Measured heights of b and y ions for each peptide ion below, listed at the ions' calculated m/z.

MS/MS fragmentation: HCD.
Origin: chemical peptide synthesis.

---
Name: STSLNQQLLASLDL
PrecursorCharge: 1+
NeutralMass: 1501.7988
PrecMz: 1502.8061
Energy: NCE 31
mz: [189.087, 276.119, 389.203, 503.246, 631.305, 759.363, 872.447, 985.531]
intensity: [8, 9, 15, 37, 73, 78, 100, 38]
ann: ["b2", "b3", "b4", "b5", "b6", "b7", "b8", "b9"]

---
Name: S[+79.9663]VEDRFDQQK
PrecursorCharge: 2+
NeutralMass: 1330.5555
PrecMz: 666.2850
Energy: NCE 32
mz: [147.113, 275.171, 403.230, 411.217, 468.730, 518.257, 533.252, 582.786, 814.313, 929.340, 936.453, 1065.496, 1164.564]
intensity: [100, 34, 51, 51, 33, 18, 60, 71, 18, 19, 27, 40, 17]
ann: ["y1", "y2", "y3", "y6^2", "y7^2", "y4", "y8^2", "y9^2", "b6", "b7", "y7", "y8", "y9"]

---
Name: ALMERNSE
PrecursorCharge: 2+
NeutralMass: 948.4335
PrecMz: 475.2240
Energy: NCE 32
mz: [148.060, 185.128, 235.092, 383.163, 505.237, 601.313, 634.279, 715.356, 765.320, 802.388, 878.404]
intensity: [4, 15, 3, 3, 10, 1, 30, 1, 100, 2, 6]
ann: ["y1", "b2", "y2", "y6^2", "y4", "b5", "y5", "b6", "y6", "b7", "y7"]

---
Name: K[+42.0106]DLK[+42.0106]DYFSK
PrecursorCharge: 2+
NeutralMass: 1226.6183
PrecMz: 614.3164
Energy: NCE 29
mz: [147.113, 234.145, 286.140, 381.213, 399.224, 544.277, 569.329, 659.304, 684.356, 829.409, 847.420, 942.493, 1057.520]
intensity: [16, 44, 36, 20, 27, 29, 5, 28, 23, 46, 4, 29, 100]
ann: ["y1", "y2", "b2", "y3", "b3", "y4", "b4", "y5", "b5", "y6", "b6", "y7", "y8"]

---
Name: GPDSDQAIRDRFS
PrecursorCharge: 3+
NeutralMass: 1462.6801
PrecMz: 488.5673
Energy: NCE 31
mz: [155.081, 270.108, 409.219, 432.738, 496.767, 554.281, 597.797, 655.310, 703.837]
intensity: [9, 5, 3, 2, 18, 10, 41, 100, 2]
ann: ["b2", "b3", "y3", "y7^2", "y8^2", "y9^2", "y10^2", "y11^2", "y12^2"]

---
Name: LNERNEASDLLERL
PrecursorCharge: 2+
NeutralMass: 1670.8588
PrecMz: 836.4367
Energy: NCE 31
mz: [228.134, 288.203, 357.177, 417.246, 513.278, 515.233, 530.330, 627.321, 643.414, 658.352, 722.873, 756.363, 758.441, 770.889, 779.895, 845.473, 916.510, 1029.460, 1045.552, 1142.544, 1159.595, 1255.628, 1384.670]
intensity: [6, 11, 3, 3, 5, 5, 7, 2, 36, 16, 4, 7, 3, 16, 100, 5, 10, 34, 3, 7, 6, 3, 6]
ann: ["b2", "y2", "b3", "y3", "b4", "b9^2", "y4", "b5", "y5", "y11^2", "y12^2", "b6", "y6", "b13^2", "y13^2", "y7", "y8", "b9", "y9", "b10", "y10", "b11", "b12"]

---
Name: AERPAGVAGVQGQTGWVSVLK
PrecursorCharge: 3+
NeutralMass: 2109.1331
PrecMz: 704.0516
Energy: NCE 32
mz: [147.113, 260.197, 341.188, 357.188, 359.265, 376.706, 405.217, 446.297, 454.751, 525.278, 545.366, 547.291, 582.299, 611.320, 681.368, 715.394, 731.445, 752.405, 783.395, 788.466, 809.426, 876.445, 889.514, 908.495, 1017.573, 1036.553, 1074.594, 1093.575, 1202.653, 1221.633]
intensity: [24, 21, 6, 10, 6, 8, 20, 26, 7, 2, 15, 7, 8, 3, 24, 2, 14, 25, 5, 31, 100, 4, 36, 52, 9, 17, 43, 9, 11, 4]
ann: ["y1", "y2", "b7^2", "b3", "y3", "b8^2", "b9^2", "y4", "b10^2", "b5", "y5", "b12^2", "b6", "b13^2", "b7", "y14^2", "y6", "b8", "b16^2", "y7", "b9", "b18^2", "y8", "b10", "y9", "b11", "y10", "b12", "y11", "b13"]

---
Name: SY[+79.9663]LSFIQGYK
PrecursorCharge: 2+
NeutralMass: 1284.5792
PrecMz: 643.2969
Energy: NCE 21
mz: [147.113, 310.176, 331.069, 367.198, 444.153, 495.256, 531.185, 599.781, 608.340, 678.253, 755.409, 791.338, 842.441, 919.396, 955.525, 976.418, 1139.481, 1198.554]
intensity: [11, 3, 100, 26, 63, 32, 22, 2, 33, 11, 37, 13, 86, 10, 87, 3, 8, 2]
ann: ["y1", "y2", "b2", "y3", "b3", "y4", "b4", "y9^2", "y5", "b5", "y6", "b6", "y7", "b7", "y8", "b8", "b9", "y9"]

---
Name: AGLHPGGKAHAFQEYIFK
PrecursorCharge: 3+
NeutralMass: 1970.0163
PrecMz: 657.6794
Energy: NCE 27
mz: [129.066, 147.113, 242.150, 294.181, 379.209, 407.265, 463.751, 499.270, 570.329, 572.804, 591.801, 627.319, 636.833, 699.371, 701.355, 719.878, 748.388, 782.886, 789.437, 796.915, 827.430, 839.428, 912.963, 921.986, 926.495, 974.498, 997.533, 1045.535, 1182.594, 1253.631]
intensity: [3, 16, 5, 23, 50, 3, 14, 12, 5, 4, 5, 5, 6, 3, 11, 2, 6, 18, 1, 100, 4, 18, 5, 2, 1, 9, 2, 12, 3, 2]
ann: ["b2", "y1", "b3", "y2", "b4", "y3", "b10^2", "b11^2", "y4", "b12^2", "y9^2", "y10^2", "b13^2", "y5", "b14^2", "y12^2", "y13^2", "b15^2", "b9", "y14^2", "y6", "b16^2", "b17^2", "y16^2", "b10", "y7", "b11", "y8", "y9", "y10"]

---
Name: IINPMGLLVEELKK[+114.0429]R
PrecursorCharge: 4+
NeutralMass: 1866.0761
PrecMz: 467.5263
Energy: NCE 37
mz: [175.119, 227.175, 273.180, 329.722, 341.218, 394.243, 417.257, 438.271, 458.764, 508.298, 509.629, 545.352, 564.840, 621.382, 626.333, 649.893, 658.436, 715.413, 739.417, 763.940, 787.478, 916.521, 1015.589, 1128.674]
intensity: [19, 32, 2, 9, 57, 10, 25, 31, 38, 67, 2, 40, 50, 10, 17, 32, 43, 5, 4, 2, 56, 100, 44, 12]
ann: ["y1", "b2", "y3^2", "y4^2", "b3", "y5^2", "y2", "b4", "y6^2", "y7^2", "y12^3", "y3", "y8^2", "y9^2", "b6", "y10^2", "y4", "y11^2", "b7", "y12^2", "y5", "y6", "y7", "y8"]

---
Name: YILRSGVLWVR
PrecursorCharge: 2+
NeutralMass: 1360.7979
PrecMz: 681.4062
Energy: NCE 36
mz: [175.119, 274.187, 277.155, 460.267, 543.333, 546.340, 573.351, 729.441, 789.462, 816.473, 902.546, 1088.625, 1187.693]
intensity: [100, 8, 46, 15, 15, 15, 15, 31, 31, 85, 85, 46, 23]
ann: ["y1", "y2", "b2", "y3", "y9^2", "b4", "y4", "y6", "b7", "y7", "b8", "b9", "b10"]

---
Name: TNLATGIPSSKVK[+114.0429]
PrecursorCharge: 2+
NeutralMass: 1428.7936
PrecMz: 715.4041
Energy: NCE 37
mz: [216.098, 261.156, 329.182, 360.224, 380.222, 400.219, 488.319, 501.267, 558.288, 575.351, 662.383, 671.372, 759.436, 872.520, 929.541, 1030.589, 1101.626, 1214.710]
intensity: [89, 17, 33, 24, 3, 57, 19, 2, 5, 16, 9, 4, 100, 4, 7, 9, 6, 1]
ann: ["b2", "y1", "b3", "y2", "y6^2", "b4", "y3", "b5", "b6", "y4", "y5", "b7", "y6", "y7", "y8", "y9", "y10", "y11"]